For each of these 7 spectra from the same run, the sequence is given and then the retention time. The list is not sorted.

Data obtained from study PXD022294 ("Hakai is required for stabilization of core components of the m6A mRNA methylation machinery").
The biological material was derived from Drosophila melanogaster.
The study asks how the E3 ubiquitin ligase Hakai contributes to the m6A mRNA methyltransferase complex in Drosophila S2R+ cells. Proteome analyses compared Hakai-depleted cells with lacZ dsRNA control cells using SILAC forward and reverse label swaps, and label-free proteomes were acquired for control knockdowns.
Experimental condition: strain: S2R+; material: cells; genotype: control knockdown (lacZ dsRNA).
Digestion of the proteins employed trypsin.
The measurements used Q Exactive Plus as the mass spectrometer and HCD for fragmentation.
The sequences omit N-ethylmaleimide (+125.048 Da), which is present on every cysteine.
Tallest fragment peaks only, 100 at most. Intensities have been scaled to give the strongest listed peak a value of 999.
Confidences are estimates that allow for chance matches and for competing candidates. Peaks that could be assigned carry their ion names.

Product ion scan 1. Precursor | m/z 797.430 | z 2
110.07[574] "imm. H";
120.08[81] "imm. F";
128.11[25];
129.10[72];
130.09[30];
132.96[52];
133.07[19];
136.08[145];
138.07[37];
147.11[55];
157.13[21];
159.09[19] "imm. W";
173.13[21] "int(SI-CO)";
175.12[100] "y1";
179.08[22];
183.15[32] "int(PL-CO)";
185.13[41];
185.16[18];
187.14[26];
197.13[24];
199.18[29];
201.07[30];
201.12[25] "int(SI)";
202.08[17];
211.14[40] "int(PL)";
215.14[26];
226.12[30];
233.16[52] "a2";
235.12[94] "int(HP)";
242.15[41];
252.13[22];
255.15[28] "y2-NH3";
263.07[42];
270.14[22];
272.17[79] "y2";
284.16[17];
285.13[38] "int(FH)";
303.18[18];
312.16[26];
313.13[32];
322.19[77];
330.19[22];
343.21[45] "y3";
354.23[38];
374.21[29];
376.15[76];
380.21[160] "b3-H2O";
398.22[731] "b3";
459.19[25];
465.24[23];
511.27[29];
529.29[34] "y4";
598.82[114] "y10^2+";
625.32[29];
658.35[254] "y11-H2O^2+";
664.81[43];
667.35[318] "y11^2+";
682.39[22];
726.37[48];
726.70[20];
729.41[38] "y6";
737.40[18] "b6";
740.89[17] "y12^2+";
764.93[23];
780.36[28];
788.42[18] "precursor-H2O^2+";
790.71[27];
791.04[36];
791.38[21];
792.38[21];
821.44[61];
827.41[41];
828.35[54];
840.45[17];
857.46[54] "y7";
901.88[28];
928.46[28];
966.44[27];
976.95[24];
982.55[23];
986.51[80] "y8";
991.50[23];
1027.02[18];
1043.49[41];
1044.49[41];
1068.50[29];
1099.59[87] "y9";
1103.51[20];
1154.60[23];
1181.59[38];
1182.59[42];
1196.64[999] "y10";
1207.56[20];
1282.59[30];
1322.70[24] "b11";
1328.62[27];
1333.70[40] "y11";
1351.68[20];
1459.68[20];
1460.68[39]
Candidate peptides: {"LFHPLEQSIWAPR": "firm, 99%"}
Recorded at 152.4 min

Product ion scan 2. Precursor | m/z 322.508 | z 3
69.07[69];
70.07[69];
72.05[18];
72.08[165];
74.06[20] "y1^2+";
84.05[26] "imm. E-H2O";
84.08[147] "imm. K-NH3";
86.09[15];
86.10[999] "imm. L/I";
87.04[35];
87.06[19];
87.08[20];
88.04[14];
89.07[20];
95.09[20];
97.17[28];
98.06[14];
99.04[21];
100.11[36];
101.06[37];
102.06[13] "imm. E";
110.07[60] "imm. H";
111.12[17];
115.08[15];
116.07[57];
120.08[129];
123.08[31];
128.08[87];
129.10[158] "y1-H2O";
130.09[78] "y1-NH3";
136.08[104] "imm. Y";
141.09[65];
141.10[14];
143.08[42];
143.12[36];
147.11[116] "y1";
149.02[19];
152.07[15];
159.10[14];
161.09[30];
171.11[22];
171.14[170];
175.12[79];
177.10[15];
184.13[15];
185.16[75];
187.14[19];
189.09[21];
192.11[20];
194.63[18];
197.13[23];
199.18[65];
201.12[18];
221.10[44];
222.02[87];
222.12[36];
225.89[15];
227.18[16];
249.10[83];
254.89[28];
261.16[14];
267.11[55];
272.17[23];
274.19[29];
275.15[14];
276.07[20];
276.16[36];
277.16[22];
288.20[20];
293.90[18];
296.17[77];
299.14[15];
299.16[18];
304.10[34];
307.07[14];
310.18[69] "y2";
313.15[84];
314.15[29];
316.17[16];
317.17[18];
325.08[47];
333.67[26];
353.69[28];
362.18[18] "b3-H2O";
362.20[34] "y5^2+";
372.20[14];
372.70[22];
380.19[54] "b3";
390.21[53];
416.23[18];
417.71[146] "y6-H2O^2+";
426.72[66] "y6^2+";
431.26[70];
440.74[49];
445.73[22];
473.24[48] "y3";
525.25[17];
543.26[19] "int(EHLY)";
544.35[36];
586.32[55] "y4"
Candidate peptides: {"IEHLYYK": "firm, 99%"}
Recorded at 58.0 min

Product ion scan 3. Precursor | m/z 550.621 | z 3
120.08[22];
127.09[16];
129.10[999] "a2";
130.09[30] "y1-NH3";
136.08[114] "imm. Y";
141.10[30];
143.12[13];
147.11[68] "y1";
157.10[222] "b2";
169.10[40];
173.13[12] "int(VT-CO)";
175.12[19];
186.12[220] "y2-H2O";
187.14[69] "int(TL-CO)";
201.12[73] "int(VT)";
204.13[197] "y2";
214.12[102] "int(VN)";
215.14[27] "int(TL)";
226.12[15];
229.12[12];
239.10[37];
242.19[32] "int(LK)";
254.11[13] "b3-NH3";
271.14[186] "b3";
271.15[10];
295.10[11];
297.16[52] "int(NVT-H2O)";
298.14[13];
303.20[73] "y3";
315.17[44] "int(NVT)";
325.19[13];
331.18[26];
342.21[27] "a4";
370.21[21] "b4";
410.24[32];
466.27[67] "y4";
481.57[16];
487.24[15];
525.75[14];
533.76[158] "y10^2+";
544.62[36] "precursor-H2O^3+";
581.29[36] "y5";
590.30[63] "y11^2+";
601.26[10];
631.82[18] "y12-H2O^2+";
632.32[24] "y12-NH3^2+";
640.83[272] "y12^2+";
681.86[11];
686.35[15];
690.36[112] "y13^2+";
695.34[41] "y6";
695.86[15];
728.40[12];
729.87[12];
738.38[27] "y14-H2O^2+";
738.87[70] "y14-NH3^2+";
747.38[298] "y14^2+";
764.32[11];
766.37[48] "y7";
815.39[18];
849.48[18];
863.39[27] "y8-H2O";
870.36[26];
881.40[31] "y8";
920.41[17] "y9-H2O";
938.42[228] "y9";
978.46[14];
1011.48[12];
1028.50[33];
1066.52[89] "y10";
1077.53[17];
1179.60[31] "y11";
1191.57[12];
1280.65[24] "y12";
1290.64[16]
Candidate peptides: {"GVNVTLKGDANDYVGK": "firm, 99%"}
Recorded at 95.2 min

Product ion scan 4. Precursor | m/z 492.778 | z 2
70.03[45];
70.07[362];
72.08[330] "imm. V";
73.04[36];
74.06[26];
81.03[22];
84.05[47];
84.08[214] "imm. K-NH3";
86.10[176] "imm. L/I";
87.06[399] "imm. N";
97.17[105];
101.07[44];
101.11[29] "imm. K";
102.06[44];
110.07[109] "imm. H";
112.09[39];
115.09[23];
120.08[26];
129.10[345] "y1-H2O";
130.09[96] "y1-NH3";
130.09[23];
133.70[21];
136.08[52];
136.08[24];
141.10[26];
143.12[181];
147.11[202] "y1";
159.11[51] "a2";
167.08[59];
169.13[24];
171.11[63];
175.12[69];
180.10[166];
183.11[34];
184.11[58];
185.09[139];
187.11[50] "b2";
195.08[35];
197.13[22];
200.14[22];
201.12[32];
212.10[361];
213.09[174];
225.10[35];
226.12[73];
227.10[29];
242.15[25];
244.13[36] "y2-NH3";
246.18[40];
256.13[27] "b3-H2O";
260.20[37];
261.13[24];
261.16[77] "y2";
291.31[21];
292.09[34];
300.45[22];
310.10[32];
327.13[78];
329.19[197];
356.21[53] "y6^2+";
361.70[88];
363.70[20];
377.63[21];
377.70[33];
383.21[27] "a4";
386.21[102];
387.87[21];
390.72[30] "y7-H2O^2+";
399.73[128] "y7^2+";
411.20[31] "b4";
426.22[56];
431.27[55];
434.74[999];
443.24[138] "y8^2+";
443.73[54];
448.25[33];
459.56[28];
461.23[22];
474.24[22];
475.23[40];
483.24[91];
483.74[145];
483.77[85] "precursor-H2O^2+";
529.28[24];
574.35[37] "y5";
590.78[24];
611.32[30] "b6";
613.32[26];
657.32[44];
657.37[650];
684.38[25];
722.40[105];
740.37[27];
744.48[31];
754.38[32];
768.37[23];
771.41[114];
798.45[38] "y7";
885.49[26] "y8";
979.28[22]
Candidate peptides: {"VSSHSLLNK": "firm, 99%"}
Recorded at 38.0 min

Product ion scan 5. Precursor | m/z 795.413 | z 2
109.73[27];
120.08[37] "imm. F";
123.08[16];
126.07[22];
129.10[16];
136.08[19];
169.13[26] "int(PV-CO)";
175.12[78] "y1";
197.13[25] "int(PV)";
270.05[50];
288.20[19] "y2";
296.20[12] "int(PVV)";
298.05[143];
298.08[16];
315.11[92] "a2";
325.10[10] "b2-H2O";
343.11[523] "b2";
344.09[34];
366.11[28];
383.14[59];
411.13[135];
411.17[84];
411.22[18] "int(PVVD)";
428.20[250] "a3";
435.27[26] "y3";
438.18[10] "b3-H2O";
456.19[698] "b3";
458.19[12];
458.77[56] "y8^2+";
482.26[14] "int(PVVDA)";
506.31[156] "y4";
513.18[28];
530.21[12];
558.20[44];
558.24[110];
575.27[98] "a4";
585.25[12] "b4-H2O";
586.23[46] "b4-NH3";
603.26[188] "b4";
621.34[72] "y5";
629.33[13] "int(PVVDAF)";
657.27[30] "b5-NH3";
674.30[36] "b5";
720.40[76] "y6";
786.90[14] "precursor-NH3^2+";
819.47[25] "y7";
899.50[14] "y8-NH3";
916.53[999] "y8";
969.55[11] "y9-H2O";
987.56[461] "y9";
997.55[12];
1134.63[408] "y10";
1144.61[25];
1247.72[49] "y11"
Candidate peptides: {"CNLFAPVVDAFIR": "firm, 99%"}
Recorded at 219.3 min

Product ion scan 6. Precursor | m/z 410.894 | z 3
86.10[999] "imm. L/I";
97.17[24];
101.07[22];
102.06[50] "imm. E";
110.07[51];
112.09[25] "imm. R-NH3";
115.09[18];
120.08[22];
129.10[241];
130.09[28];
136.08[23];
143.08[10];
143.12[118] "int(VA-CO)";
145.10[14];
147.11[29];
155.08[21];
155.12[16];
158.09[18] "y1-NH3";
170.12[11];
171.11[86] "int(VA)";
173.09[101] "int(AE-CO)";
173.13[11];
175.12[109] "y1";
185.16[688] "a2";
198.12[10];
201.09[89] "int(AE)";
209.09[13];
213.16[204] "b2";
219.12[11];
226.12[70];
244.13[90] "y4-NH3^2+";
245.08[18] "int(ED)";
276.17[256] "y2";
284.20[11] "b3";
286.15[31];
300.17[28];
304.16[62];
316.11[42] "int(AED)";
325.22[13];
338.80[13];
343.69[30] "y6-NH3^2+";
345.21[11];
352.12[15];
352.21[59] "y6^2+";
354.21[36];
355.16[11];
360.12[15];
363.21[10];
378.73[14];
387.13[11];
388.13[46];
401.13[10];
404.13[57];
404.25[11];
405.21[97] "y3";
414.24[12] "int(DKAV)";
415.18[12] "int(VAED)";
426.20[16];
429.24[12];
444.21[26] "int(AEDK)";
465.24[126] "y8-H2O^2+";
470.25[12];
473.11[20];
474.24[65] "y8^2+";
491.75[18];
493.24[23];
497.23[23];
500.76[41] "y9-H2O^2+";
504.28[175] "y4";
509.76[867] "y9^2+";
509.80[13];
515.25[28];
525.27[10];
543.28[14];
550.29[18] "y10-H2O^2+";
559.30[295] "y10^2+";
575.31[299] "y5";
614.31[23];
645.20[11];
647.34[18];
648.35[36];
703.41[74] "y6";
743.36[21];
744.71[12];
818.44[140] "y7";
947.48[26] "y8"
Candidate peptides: {"IVAEDKAVETR": "firm, 99%"}
Recorded at 42.2 min

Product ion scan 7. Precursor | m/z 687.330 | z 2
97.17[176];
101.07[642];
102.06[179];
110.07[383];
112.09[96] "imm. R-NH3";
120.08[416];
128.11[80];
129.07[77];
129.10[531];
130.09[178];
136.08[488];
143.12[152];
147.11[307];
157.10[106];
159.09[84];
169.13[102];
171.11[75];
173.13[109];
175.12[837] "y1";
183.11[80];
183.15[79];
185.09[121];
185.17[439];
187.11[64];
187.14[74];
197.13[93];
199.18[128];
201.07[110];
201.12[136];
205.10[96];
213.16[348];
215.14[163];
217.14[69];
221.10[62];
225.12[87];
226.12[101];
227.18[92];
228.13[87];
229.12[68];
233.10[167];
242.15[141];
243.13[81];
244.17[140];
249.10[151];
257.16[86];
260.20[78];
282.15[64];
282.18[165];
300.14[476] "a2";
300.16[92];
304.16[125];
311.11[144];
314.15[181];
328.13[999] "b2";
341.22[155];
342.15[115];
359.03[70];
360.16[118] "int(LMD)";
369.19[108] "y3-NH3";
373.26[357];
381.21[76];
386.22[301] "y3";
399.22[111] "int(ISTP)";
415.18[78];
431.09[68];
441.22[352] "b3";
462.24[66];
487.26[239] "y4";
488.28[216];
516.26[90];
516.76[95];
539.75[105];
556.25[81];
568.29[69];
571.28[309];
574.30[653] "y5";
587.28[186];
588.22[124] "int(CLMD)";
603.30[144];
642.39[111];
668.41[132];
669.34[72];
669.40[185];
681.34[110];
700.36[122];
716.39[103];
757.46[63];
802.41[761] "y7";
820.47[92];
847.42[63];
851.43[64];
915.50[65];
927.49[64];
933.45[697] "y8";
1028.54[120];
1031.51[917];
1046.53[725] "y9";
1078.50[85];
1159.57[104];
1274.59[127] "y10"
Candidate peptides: {"VCLMDISTPNR": "firm, 99%"}
Recorded at 146.7 min